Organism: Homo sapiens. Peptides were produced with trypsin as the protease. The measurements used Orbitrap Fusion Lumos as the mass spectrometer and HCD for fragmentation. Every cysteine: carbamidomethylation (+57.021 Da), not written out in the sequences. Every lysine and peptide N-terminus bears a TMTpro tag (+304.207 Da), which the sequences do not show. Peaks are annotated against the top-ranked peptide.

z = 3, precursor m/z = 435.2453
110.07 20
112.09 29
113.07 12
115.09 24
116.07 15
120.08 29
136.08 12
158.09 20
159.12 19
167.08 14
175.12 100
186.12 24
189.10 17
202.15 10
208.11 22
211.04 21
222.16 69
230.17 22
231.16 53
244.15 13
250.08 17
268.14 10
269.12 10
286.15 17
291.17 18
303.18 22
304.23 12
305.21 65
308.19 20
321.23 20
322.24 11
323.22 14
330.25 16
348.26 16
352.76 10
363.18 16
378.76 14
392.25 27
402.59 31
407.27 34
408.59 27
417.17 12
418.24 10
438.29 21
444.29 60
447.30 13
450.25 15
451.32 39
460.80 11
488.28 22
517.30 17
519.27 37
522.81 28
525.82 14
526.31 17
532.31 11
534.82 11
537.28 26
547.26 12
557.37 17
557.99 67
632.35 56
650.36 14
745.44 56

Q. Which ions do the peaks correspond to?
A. y1 175.12, y2 303.18, y3 450.25, b1++ 231.16, y1-NH3 158.09, y2-NH3 286.15, y4-H3PO4 519.27, y5-H3PO4 632.35, y6-H3PO4 745.44, b2-NH3 557.37, b4-H3PO4++ 378.76, precursor-H3PO4+++ 402.59, Imm-R-NH3 112.09, Imm-F 120.08, cleaved tag 305.21

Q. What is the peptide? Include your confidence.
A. RLLS[Phospho]FQR
Probability: 0.99

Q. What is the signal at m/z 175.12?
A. Ion: y1. m/z: 175.12. Corresponds to the last residue (R), charge 1+.

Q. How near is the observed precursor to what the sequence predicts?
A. Expected m/z 435.2451; deviation +0.5 ppm.